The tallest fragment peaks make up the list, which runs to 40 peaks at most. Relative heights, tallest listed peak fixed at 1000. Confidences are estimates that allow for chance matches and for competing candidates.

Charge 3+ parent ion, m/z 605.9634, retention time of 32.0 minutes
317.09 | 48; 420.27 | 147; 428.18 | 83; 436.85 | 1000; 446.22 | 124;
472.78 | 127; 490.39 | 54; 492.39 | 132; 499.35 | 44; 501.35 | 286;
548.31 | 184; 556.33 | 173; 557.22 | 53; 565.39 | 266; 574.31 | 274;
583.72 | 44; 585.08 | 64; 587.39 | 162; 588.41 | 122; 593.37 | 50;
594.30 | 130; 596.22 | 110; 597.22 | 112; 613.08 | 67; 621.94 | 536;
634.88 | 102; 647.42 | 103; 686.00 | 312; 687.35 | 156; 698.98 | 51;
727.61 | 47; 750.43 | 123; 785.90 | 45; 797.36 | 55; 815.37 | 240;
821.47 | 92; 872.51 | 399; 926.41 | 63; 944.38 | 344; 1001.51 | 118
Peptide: SSAAEQLQEPQVQGSEK
Certainty: confident, 99%
Modifications: none | Theoretical neutral mass: 1814.8646 Da | Mass error: +2.1 ppm | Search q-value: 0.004 | Observed mass: 1814.868 Da | Termini: one end was not made by the enzyme
Assigned peaks: b4 = 317.09 | y4 = 420.27 | b5-H2O = 428.18 | y8^2+ = 436.85 | b5 = 446.22 | b9^2+ = 472.78 | y9-H2O^2+ = 492.39 | y9^2+ = 501.35 | y5 = 548.31 | b6-H2O or y10-H2O^2+ = 556.33 | y10^2+ = 565.39 | b6 = 574.31 | y11-H2O^2+ = 613.08 | y11^2+ = 621.94 | b12^2+ = 634.88 | y6 = 647.42 | y12^2+ = 686.00 | b7 = 687.35 | b13^2+ = 698.98 | b14^2+ = 727.61 | y13^2+ = 750.43 | y14^2+ = 785.90 | b8-H2O = 797.36 | b8 = 815.37 | y15^2+ = 821.47 | y8 = 872.51 | b9-H2O = 926.41 | b9 = 944.38 | y9 = 1001.51

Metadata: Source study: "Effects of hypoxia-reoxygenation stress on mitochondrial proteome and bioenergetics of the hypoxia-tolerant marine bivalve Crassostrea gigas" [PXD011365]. Organism: Magallana gigas. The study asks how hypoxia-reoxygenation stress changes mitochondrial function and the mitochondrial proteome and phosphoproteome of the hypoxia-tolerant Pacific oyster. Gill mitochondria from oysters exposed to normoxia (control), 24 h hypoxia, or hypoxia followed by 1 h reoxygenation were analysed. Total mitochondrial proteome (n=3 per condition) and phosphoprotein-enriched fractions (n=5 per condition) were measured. The sample: material: gill mitochondria. The peptides come from proteins digested with trypsin. Fragmentation | CID. Fragment masses are of low resolution, good to about 0.5 m/z.